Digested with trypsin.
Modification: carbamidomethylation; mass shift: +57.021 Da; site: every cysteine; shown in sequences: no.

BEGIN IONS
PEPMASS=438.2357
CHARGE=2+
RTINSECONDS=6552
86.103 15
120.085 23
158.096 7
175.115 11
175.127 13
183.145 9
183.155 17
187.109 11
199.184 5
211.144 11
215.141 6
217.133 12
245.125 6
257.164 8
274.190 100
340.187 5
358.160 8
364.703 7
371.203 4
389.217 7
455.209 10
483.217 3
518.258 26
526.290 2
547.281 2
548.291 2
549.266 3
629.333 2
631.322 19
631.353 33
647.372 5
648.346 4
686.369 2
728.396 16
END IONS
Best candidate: FPLEDVR
Match probability: 0.99
PTMs: none; Elemental formula: C40H62N10O12; Share of listed intensity explained: 59%; Cleavages seen: 5 of 6; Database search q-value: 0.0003; From protein: DNA gyrase subunit A (gyrA, Q9ZLD9); Position in protein: 676-682; Observed mass: 874.457 Da; Residues the ladder does not order: V6-R7
Peaks accounted for: y2+ at 274.190, y3+ at 389.217, y4+ at 518.258, y5+ at 631.353, y6+ at 728.396, y6++ at 364.703, b2+ at 245.125, y2-NH3+ at 257.164, y3-H2O+ at 371.203, a2+ at 217.133, int PL at 211.144, int PLE at 340.187, int LED at 358.160